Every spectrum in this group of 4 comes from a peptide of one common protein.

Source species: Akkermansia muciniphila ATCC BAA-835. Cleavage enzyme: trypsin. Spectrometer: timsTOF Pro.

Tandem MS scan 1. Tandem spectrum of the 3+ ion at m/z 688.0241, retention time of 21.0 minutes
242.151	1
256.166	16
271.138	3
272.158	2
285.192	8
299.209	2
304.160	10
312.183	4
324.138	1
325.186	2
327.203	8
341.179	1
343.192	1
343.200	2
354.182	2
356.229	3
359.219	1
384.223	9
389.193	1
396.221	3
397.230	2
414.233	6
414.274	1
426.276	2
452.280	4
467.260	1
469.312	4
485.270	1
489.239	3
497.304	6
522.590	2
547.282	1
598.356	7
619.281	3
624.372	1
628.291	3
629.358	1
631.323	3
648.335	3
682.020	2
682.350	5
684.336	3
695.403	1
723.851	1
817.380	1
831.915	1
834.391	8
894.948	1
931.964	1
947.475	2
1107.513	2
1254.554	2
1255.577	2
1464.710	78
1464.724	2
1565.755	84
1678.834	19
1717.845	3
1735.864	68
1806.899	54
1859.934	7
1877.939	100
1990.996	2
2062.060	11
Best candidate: AIAAGITPIFC[Carbamidomethyl]IGETKDER - 99%
Matched peaks: y2 304.16; y4 547.28; y5 648.34; y6++ 389.19; y7 834.39; y8 947.48; y9 1107.51; y10 1254.55; y11++ 684.34; y12 1464.71; y13 1565.76; y14 1678.83; y15 1735.86; y16 1806.90; y17 1877.94; y18 1991.00; b3 256.17; b4 327.20; b5 384.22; b6 497.30; b7 598.36; b8 695.40; y7-NH3 817.38; y10-NH3++ 619.28; y12-H2O++ 723.85; y15-H2O 1717.85; y16-H2O++ 894.95; y17-H2O 1859.93; a4 299.21; a5 356.23; a6 469.31; p-H2O+++ 682.02; p-NH3+++ 682.35; p 2062.06; AGI internal 242.15; GIT internal 272.16; PIFC[Carbamidomethyl]I internal 631.32

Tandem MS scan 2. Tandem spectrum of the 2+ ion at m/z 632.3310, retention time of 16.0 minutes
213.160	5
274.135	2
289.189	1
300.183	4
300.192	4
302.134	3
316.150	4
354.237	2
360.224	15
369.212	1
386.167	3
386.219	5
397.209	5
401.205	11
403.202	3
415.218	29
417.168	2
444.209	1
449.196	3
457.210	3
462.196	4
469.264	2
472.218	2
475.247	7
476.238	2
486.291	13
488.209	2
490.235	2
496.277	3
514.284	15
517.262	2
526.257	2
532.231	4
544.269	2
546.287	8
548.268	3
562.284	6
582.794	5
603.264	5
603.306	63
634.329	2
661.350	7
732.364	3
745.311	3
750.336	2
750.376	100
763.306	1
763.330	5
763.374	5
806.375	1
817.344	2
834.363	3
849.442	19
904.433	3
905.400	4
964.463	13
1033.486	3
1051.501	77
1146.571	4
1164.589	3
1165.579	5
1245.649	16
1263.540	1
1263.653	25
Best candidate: VISDVFGADAAAK - 99%
Matched peaks: y3 289.19; y4 360.22; y5 475.25; y6 546.29; y7 603.31; y8 750.38; y9 849.44; y10 964.46; y11 1051.50; y11++ 526.26; y12 1164.59; y12++ 582.79; b2 213.16; b3 300.19; b4 415.22; b5 514.28; b6 661.35; b9 904.43; y8-H2O 732.36; y11-H2O 1033.49; y12-H2O 1146.57; b4-H2O 397.21; b5-H2O 496.28; a5 486.29; p 1263.65; SDV internal 302.13; ISD internal 316.15

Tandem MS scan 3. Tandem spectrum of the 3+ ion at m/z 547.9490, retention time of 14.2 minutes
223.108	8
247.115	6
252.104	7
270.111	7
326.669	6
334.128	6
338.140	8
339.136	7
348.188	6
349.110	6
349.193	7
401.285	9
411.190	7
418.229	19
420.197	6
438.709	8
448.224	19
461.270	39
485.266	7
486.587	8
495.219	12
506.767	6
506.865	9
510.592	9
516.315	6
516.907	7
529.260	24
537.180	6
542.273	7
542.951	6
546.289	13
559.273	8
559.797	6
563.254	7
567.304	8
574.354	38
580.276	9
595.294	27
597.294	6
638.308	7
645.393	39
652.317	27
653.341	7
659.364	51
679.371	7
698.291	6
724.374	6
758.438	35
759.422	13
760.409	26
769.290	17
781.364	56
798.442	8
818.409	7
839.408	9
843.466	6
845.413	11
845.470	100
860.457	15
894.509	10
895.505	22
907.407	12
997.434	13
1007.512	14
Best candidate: RQYFGETDAIINSK - 90%
Matched peaks: y3 348.19; y4 461.27; y5 574.35; y6 645.39; y7 760.41; b3 448.22; b4 595.29; b5 652.32; b5++ 326.67; b6 781.36; b8 997.43; y8-H2O 843.47; a4 567.30; p-NH3+++ 542.27
Likely interfering peptide: SYSVLQGVDK, 2+, precursor 548.29. Ions: y4 418.23; y5 546.29; y7 758.44; y8 845.47

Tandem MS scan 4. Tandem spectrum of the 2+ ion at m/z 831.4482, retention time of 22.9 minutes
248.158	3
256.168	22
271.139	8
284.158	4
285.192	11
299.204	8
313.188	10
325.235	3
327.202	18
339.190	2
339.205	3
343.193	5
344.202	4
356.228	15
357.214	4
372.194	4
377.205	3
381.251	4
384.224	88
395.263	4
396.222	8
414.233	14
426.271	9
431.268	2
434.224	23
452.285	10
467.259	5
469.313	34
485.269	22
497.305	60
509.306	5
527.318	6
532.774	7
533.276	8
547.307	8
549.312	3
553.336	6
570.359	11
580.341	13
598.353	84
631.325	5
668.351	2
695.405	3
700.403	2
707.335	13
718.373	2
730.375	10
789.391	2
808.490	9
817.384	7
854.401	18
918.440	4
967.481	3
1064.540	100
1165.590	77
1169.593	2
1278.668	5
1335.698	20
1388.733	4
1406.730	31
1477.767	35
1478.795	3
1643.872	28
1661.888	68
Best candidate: AIAAGITPIFC[Carbamidomethyl]IGETK - 99%
Matched peaks: y2 248.16; y3 377.21; y4 434.22; y5 547.31; y6 707.34; y7 854.40; y8 967.48; y9 1064.54; y9++ 532.77; y10 1165.59; y11 1278.67; y12 1335.70; y12++ 668.35; y13 1406.73; y14 1477.77; b3 256.17; b4 327.20; b5 384.22; b6 497.31; b7 598.35; b8 695.41; b9 808.49; y11-NH3++ 631.33; y13-H2O 1388.73; y14-H2O++ 730.38; b7-H2O 580.34; a5 356.23; a6 469.31; a7 570.36; p 1661.89; IAAG internal 313.19; y9++ M+1 533.28

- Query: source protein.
  Triosephosphate isomerase (tpiA, B2UP29).

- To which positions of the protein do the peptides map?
  RQYFGETDAIINSK (102-115), AIAAGITPIFCIGETK (119-134), AIAAGITPIFCIGETKDER (119-137), VISDVFGADAAAK (196-208).

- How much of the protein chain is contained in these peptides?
  46 of 254 residues, which is 18%.